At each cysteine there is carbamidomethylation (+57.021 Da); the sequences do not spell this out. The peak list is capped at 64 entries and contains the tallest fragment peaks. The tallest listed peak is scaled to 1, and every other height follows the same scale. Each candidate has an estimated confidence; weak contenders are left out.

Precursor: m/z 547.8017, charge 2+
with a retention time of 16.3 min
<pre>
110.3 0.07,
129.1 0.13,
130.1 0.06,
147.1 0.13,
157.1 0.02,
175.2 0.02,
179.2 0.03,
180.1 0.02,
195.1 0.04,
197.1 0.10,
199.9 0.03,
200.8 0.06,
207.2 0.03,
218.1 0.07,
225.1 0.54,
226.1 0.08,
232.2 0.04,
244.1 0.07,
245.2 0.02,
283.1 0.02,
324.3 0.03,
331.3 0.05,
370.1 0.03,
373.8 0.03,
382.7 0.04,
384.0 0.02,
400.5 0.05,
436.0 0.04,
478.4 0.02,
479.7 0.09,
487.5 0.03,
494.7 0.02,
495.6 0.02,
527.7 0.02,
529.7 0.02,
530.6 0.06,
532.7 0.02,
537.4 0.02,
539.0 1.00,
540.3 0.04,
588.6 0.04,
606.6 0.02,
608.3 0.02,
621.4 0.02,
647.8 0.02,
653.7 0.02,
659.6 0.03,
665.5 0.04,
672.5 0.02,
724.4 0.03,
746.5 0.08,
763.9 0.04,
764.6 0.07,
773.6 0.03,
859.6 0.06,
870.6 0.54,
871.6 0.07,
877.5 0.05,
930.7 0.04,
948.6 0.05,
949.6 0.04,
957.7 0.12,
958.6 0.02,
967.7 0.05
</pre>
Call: HSPNATGVLAK, probability 99%
PTMs: none
Molecular formula: C47H79N15O15
Calculated monoisotopic mass: 1093.5880 Da
Backbone bonds with an ion: 10 of 10
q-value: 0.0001
Precursor neutral mass: 1093.589 Da
Stretches of unproven order: none
Matched peaks: 129.1 (y1-H2O+); 147.1 (y1+); 197.1 (a2+); 207.2 (b2-H2O+); 218.1 (y2+); 225.1 (b2+); 331.3 (y3+); 479.7 (y10++); 487.5 (y5+); 539.0 (precursor-H2O++); 588.6 (y6+); 608.3 (b6+); 659.6 (y7+); 665.5 (b7+); 746.5 (b8-H2O+); 764.6 (b8+); 773.6 (y8+); 859.6 (b9-H2O+); 870.6 (y9+); 871.6 (y9+ isotope); 877.5 (b9+); 930.7 (b10-H2O+); 948.6 (b10+); 957.7 (y10+); 958.6 (y10+ isotope)

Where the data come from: Source species: Methylorubrum extorquens PA1. The sample: strain: PA1; material: bacterial cells. The proteins underwent trypsin digestion. Acquisition details: instrument Orbitrap Fusion, fragmentation HCD. Expect fragment mass errors of up to 0.5 m/z.